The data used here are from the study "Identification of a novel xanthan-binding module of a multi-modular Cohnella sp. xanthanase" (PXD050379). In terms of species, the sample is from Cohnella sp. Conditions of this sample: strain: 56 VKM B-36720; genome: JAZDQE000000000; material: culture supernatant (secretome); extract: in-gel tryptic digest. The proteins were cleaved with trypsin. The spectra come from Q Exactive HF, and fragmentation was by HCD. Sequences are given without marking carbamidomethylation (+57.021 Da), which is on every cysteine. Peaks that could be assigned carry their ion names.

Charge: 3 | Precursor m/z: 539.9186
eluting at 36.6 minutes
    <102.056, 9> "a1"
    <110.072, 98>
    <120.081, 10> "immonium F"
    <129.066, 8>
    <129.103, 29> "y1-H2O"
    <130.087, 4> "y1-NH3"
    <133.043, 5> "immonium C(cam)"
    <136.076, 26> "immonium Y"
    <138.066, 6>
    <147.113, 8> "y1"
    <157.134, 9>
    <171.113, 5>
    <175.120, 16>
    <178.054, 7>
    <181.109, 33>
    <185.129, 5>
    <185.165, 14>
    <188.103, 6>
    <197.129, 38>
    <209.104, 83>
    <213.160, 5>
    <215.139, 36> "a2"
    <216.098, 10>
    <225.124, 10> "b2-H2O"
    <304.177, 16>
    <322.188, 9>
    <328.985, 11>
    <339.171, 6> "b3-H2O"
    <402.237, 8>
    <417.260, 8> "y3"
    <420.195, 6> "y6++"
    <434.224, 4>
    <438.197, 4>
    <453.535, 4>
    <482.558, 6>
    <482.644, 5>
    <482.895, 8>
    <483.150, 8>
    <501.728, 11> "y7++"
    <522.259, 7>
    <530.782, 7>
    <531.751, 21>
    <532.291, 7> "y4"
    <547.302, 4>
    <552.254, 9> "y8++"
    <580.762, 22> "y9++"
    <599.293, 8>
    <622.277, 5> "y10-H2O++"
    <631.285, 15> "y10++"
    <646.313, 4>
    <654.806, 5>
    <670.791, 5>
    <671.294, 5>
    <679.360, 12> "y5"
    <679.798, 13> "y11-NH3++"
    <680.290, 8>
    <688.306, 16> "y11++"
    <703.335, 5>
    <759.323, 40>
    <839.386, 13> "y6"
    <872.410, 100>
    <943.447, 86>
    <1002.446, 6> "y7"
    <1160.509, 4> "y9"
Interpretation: EINTGTYCFDNRK (prob. 99%)
Elemental formula: C68H104N20O24S
Mass error: +5.3 ppm
Share of listed intensity explained: 28%
Bonds covered: 10 of 12
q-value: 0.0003
Observed mass: 1616.734 Da
Order taken from the database: E1-I2, N11-R12
Probably co-isolated: HAICFNYR, 2+, precursor 540.76. Ions: y1 175.12, b2 209.10, b3 322.19, y4 599.29, y5 759.32, y6 872.41, y7 943.45